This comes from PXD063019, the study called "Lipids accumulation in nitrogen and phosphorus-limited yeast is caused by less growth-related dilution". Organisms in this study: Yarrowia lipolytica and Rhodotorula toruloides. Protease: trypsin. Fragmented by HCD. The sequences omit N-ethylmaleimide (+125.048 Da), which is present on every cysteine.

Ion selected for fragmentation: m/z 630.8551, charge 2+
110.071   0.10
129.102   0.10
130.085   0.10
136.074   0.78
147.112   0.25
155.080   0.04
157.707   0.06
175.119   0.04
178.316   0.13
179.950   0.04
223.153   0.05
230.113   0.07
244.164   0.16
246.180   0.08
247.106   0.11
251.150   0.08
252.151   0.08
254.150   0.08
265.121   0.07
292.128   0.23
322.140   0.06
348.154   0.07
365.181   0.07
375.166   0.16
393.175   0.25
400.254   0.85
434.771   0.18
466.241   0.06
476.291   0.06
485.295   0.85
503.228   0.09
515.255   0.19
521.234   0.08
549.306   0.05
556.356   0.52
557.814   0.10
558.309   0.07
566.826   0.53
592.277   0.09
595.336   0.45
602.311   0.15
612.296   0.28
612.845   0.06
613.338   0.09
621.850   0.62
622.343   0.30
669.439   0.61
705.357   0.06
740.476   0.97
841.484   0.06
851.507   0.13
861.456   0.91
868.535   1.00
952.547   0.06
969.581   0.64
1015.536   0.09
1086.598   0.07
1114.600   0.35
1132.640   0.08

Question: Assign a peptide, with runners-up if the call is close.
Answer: AGYTQALRPGVK
Est. probability: 0.99

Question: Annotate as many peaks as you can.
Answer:
  129.102 y1-H2O
  130.085 y1-NH3
  136.074 imm(Y)
  147.112 y1
  155.080 int(PG)
  230.113 int(TQ)
  246.180 y2
  254.150 int(PGV)
  292.128 b3
  322.140 int(GYT)
  365.181 a4
  375.166 b4-H2O
  393.175 b4
  400.254 y4
  434.771 y8++
  476.291 y9-H2O++
  485.295 y9++
  503.228 b5-H2O
  521.234 b5
  556.356 y5
  558.309 y10-NH3++
  566.826 y10++
  592.277 b6
  595.336 y11++
  621.850 prec-H2O++
  622.343 prec-NH3++
  669.439 y6
  705.357 b7
  740.476 y7
  851.507 y8-NH3
  861.456 b8
  868.535 y8
  952.547 y9-NH3
  969.581 y9
  1015.536 b10
  1086.598 a11
  1114.600 b11
  1132.640 y10

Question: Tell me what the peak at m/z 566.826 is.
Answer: The signal at m/z 566.826 is annotated y10++: the last 10 residues (YTQALRPGVK), charge 2+.